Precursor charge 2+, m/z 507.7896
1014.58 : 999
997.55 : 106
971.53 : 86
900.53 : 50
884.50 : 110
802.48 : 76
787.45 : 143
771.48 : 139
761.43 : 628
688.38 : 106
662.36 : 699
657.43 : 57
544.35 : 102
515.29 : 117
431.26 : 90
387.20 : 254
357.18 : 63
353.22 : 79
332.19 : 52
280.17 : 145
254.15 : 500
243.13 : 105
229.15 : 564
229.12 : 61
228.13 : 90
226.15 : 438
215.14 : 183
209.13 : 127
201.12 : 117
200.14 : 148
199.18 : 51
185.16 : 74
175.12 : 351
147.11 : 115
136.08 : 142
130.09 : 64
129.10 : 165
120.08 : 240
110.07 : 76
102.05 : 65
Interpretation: (+26.02)-NLVFKPDR (55%)
Observed mass: 1013.565 Da
Ions assigned: 175.12 (y1), 387.20 (y3), 515.29 (y4), 662.36 (y5), 761.43 (y6), 254.15 (b2), 353.22 (b3), 226.15 (a2), 1014.58 (precursor), 120.08 (Imm-F)

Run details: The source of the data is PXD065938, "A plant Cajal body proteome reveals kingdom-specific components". Derived from Nicotiana benthamiana. The sample: material: leaf nuclear fractions and isolated Cajal bodies; extract: fluorescence-activated sorted nuclei and particles, crosslink reversed; method: label-free, Orbitrap Exploris 480, top20 HCD; pooled peak list. The peptides come from proteins digested with trypsin. Processing: isotope clusters collapsed and converted to charge 1; other peaks left as measured.